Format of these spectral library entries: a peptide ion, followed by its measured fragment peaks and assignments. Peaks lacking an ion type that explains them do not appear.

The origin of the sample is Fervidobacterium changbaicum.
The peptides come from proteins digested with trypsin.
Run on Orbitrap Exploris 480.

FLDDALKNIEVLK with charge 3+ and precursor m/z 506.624
956.6251/2 <y8>;
843.5309/8 <y7>;
715.4307/10 <y6>;
697.4344/3 <y6-H2O>;
686.3998/7 <y12++ 13C>;
685.8976/7 <y12++>;
657.3179/2 <b6-H2O>;
629.3529/8 <y11++>;
601.3935/3 <y5>;
571.8450/5 <y10++>;
488.3086/3 <y4>;
415.1820/5 <internal LDDA>;
357.1766/3 <internal NIE>;
344.1471/3 <internal LDD>;
302.0976/10 <internal DDA>;
261.1593/4 <b2>;
260.1964/7 <y2>;
242.1870/4 <y2-H2O>;
233.1650/24 <a2>;
147.1125/16 <y1>;
130.0861/10 <y1-NH3>;
129.1023/21 <y1-H2O>;
120.0807/100 <imm(F)>
Posterior probability: 0.99

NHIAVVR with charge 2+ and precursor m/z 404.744
557.3759/96 <y5>;
444.2928/100 <y4>;
436.2311/34 <b4>;
396.2270/18 <precursor-NH3++>;
365.1905/14 <b3>;
347.7224/30 <y6++>;
274.1881/10 <y2>;
257.1613/13 <y2-NH3>;
252.1090/92 <b2>;
235.0825/83 <b2-NH3>;
224.1133/11 <a2>;
175.1189/84 <y1>;
158.0929/11 <y1-NH3>
Posterior probability: 0.99